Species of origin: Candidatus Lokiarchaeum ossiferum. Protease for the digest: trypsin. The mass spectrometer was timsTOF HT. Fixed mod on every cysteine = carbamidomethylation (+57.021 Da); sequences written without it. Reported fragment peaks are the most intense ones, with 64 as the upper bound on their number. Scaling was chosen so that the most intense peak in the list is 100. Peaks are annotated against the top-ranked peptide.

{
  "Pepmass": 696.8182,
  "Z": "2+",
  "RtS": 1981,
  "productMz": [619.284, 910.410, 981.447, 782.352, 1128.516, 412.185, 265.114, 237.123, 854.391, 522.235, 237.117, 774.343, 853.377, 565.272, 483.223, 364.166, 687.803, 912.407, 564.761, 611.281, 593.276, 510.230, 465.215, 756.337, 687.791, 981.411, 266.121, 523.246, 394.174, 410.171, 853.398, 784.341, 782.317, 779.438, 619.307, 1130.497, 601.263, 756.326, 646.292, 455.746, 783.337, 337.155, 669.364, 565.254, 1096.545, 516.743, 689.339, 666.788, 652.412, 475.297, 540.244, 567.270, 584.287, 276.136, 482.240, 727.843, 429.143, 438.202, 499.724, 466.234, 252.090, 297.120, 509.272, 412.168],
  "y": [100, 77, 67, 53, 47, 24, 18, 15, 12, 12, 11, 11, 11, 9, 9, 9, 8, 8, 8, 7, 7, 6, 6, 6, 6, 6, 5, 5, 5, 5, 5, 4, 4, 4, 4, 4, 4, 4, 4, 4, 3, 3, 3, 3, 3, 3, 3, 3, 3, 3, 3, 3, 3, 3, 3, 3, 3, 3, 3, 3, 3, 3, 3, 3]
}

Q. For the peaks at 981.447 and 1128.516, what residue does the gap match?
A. The interval measures 147.069 and matches phenylalanine (F), residue mass 147.068.

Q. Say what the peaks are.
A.
364.166 → y3
522.235 → y5
619.284 → y6
782.352 → y7
853.377 → y8
910.410 → y9
981.447 → y10
1128.516 → y11
564.761 → y11^2+
646.292 → y12^2+
265.114 → b2
412.185 → b3
483.223 → b4
540.244 → b5
611.281 → b6
774.343 → b7
394.174 → b3-18
465.215 → b4-18
593.276 → b6-18
756.337 → b7-18
853.398 → b8-18
237.123 → a2
687.803 → precursor-18^2+
276.136 → FAG internal

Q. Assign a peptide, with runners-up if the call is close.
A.
1. TYFAGAYPSACGK (prob. 99%)